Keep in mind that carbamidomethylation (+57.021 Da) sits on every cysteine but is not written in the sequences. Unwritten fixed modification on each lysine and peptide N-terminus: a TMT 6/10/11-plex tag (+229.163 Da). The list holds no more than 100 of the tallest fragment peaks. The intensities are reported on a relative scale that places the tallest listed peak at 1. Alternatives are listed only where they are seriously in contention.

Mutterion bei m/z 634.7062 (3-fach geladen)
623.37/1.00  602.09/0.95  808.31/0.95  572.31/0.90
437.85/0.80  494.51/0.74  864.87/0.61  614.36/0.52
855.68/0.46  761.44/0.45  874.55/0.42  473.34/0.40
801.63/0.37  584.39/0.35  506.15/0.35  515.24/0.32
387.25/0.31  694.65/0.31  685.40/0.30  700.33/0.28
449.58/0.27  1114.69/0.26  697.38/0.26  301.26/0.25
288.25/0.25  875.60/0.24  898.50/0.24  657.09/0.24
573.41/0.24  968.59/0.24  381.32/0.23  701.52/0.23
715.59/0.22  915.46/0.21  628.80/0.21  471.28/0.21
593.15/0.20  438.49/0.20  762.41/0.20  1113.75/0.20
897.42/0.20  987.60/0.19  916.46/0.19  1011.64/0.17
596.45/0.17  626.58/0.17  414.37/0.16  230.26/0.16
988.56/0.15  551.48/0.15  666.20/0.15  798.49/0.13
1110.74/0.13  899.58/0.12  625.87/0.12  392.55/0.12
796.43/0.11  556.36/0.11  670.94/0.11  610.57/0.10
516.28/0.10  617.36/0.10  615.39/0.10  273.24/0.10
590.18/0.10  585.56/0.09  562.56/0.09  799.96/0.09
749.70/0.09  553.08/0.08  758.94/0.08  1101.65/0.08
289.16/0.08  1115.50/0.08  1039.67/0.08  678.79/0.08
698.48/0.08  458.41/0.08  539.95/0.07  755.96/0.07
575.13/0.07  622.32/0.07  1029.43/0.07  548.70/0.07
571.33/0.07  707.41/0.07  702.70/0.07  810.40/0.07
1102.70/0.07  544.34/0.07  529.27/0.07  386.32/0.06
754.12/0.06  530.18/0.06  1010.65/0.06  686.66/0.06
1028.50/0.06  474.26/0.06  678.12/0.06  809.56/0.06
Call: SPTVFIINTQGQVLR
Confidence: firm, 99%
Other contenders: none in contention
PTMs: only the fixed ones; Error: +1.6 ppm; Explained intensity: 48%; Cleavages seen: 11 of 14; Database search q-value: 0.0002; Taxon: Paratrimastix pyriformis; Observed mass: 1901.097 Da
Marked peaks:
* 288.25 = y2
* 387.25 = y3
* 572.31 = y5
* 700.33 = y6
* 915.46 = y8
* 458.41 = y8(2+)
* 1028.50 = y9
* 571.33 = y10(2+)
* 414.37 = b2
* 614.36 = b4
* 761.44 = b5
* 874.55 = b6
* 987.60 = b7
* 494.51 = b7(2+)
* 1101.65 = b8
* 551.48 = b8(2+)
* 602.09 = b9(2+)
* 808.31 = b13(2+)
* 864.87 = b14(2+)
* 898.50 = y8-NH3
* 855.68 = b14-H2O(2+)
* 386.32 = a2
* 515.24 = b3 or y4
* 685.40 = b11-H2O(2+) or y12-H2O(2+)
* 694.65 = y12(2+) or b11(2+)
* 628.80 = precursor-H2O(3+)
* 573.41 = y5 M+1
* 615.39 = b4 M+1
* 762.41 = b5 M+1
* 875.60 = b6 M+1
* 899.58 = y8-NH3 M+1
* 1102.70 = b8 M+1

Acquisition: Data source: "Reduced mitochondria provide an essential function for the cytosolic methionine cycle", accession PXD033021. The specimen is from Paratrimastix pyriformis. The digestion used trypsin. Spectra from Orbitrap Fusion, fragmentation method CID. Expect fragment mass errors of up to 0.5 m/z.